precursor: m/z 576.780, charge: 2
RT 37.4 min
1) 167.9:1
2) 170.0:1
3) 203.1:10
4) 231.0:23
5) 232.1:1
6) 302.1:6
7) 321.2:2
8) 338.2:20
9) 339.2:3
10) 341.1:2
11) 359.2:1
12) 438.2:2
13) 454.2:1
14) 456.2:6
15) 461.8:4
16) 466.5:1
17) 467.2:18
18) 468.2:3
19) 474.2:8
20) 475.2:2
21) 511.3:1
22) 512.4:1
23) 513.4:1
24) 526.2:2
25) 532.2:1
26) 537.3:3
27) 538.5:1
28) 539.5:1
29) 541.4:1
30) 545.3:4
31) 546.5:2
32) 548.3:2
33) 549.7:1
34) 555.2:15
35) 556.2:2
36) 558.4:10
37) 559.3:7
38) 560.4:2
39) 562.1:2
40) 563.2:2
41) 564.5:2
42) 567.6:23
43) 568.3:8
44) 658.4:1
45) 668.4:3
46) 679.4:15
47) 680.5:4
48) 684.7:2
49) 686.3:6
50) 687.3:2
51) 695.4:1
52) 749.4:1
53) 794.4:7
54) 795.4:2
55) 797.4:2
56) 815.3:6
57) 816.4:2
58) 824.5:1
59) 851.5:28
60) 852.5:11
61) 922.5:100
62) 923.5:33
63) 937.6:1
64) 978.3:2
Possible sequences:
1) TEAGDVIEYR (secure, 99%)
Calculated monoisotopic mass: 1151.5459 Da
Protein match: TolA-binding protein (SAMN02745229_02673, A0A1M5ZU29)
Location: 218-227
Protein's organism: Butyrivibrio fibrisolvens
Measured neutral mass: 1151.545 Da
Residues the ladder does not order: T1-E2, V6-I7
What each peak is: y2 at 338.2, y3 at 467.2, y5 at 679.4, y6 at 794.4, y7 at 851.5, y8 at 922.5, y8(2+) at 461.8, b2 at 231.0, b3 at 302.1, b5 at 474.2, b7 at 686.3, b8 at 815.3, b9 at 978.3, y2-NH3 at 321.2, b5-H2O at 456.2, b6-H2O at 555.2, b7-H2O at 668.4, a2 at 203.1, a6 at 545.3, prec-H2O(2+) at 567.6, y3 M+1 at 468.2, b5 M+1 at 475.2, b6-H2O M+1 at 556.2, y5 M+1 at 680.5, b7 M+1 at 687.3, y6 M+1 at 795.4, b8 M+1 at 816.4, y7 M+1 at 852.5, y8 M+1 at 923.5

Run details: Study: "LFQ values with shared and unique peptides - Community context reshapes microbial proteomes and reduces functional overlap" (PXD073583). Proteolysis was carried out with trypsin. Fragmentation by CID. Low-resolution MS/MS; allow 0.5 m/z on fragment masses.